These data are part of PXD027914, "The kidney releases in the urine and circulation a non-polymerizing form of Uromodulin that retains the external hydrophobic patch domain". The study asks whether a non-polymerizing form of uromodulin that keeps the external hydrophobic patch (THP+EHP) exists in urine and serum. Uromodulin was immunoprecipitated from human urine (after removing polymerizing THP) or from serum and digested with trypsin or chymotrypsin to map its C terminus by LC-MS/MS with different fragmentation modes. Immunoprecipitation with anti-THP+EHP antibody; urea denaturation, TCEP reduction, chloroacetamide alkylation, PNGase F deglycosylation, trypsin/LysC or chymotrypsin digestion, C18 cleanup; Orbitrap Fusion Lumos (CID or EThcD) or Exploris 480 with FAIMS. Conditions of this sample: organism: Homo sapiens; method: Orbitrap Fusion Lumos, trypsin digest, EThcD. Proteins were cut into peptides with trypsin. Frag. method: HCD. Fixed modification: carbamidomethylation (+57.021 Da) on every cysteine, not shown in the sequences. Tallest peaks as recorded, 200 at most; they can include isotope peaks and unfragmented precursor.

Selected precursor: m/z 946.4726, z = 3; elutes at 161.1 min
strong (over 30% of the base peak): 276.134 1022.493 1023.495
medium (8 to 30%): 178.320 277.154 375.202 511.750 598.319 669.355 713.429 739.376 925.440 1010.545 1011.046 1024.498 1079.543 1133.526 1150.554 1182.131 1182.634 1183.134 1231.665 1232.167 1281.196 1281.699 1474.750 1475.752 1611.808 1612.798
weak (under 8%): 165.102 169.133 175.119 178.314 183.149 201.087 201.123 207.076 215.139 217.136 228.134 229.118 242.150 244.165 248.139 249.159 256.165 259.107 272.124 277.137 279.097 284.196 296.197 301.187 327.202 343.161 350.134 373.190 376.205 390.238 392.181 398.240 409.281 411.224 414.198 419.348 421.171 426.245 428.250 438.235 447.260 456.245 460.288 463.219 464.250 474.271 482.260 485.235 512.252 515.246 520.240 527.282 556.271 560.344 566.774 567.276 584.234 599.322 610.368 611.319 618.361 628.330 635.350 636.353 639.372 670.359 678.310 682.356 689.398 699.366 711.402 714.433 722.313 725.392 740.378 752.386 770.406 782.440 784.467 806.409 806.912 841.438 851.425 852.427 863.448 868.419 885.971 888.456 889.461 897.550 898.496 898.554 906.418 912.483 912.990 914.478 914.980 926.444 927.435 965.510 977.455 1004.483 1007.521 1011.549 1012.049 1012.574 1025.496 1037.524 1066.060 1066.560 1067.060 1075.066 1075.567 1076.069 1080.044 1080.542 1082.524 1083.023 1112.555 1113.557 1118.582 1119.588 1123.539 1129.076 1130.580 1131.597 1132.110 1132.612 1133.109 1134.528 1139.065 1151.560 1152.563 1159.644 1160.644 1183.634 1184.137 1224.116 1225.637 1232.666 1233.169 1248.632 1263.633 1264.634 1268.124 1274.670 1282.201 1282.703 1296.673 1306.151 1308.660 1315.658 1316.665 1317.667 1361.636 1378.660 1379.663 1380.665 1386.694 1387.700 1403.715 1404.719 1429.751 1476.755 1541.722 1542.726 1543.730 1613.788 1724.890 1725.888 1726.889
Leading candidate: AEAALAAALDSAGLAYDLQPGEGAFYGPK
Chance of being right: 99%
Not ruled out: none close
Mods: none
Formula: C128H193N31O42
Theoretical neutral mass: 2836.3919 Da
Explained intensity: 40%
Bonds covered: 23 of 28
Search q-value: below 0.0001
Precursor neutral mass: 2836.396 Da
Residues the ladder does not order: A1-E2, D10-G13, P28-K29
Fragment ions: 201.087 -> b2, 201.123 -> internal LD-CO, 229.118 -> internal LD, 242.150 -> internal LQ, 244.165 -> y2, 256.165 -> internal AAL, 272.124 -> b3, 279.097 -> internal YD, 301.187 -> y3, 327.202 -> internal AALA, 343.161 -> b4, 350.134 -> internal AYD, 392.181 -> internal YDL, 428.250 -> a5, 438.235 -> b5-H2O, 456.245 -> b5, 463.219 -> y9²⁺, 464.250 -> y4, 511.750 -> y10²⁺, 512.252 -> y10²⁺+i, 520.240 -> internal YDLQ, 527.282 -> b6, 566.774 -> y11-H2O²⁺, 567.276 -> y11-H2O²⁺+i, 598.319 -> b7, 599.322 -> b7+i, 611.319 -> y5, 669.355 -> b8, 670.359 -> b8+i, 682.356 -> y6, 739.376 -> y7, 740.378 -> y7+i, 782.440 -> b9, 868.419 -> y8, 925.440 -> y9, 926.444 -> y9+i, 1004.483 -> y10-H2O, 1022.493 -> y10, 1023.495 -> y10+i, 1024.498 -> y10+2i, 1025.496 -> y10+3i, 1037.524 -> b12-H2O, 1112.555 -> b13, 1113.557 -> b13+i, 1133.526 -> y11-NH3, 1134.528 -> y11-NH3+i, 1150.554 -> y11, 1151.560 -> y11+i, 1152.563 -> y11+2i, 1225.637 -> b14, 1263.633 -> y12, 1264.634 -> y12+i, 1296.673 -> b15, 1361.636 -> y13-NH3, 1378.660 -> y13, 1379.663 -> y13+i, 1380.665 -> y13+2i, 1541.722 -> y14, 1542.726 -> y14+i, 1543.730 -> y14+2i
Likely co-fragmented peptide: FQVVTLEPVVLHAEDFDLAPGVATLR (3+), giving 175.119 -> y1, 276.134 -> b2, 375.202 -> b3, 460.288 -> y4, 474.271 -> b4, 713.429 -> y7, 784.467 -> y8, 897.550 -> y9, 1012.574 -> y10, 1159.644 -> y11, 1274.670 -> y12, 1403.715 -> y13, 1474.750 -> y14, 1611.808 -> y15, 1724.890 -> y16